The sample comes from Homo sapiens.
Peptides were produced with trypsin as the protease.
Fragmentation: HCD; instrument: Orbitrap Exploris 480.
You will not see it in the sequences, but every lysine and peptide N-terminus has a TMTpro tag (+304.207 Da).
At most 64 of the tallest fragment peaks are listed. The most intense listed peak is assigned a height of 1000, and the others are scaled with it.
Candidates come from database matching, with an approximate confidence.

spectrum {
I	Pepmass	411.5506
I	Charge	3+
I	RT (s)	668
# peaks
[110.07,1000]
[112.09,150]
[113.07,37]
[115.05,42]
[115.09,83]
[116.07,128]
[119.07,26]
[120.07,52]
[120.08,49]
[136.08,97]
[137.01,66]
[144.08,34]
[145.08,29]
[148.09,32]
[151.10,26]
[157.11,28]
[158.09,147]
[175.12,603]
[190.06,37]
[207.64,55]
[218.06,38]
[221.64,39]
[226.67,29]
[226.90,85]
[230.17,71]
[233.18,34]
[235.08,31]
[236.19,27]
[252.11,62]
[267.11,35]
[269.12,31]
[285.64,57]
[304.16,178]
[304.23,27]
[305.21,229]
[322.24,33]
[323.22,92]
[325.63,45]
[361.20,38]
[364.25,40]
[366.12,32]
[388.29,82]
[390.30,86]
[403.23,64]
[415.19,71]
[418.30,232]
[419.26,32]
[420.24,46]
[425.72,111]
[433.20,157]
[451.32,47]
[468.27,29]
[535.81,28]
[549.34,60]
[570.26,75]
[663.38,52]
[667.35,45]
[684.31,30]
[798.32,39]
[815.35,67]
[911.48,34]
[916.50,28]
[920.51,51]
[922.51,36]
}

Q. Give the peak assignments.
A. y(1) = 175.12; y(2) = 304.16; y(3) = 433.20; y(4) = 570.26; y(4)^2+ = 285.64; y(5) = 684.31; y(6) = 815.35; b(1) = 418.30; b(2) = 549.34; b(3) = 663.38; y(1)-H2O = 157.11; y(1)-NH3 = 158.09; y(3)-H2O = 415.19; y(6)-NH3 = 798.32; b(5)-H2O = 911.48; a(1) = 390.30; int. NH = 252.11; int. HE = 267.11; imm H = 110.07; imm R-NH3 = 112.09; tag ion = 305.21

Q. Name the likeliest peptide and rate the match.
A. IMNHEER
Probability: 99%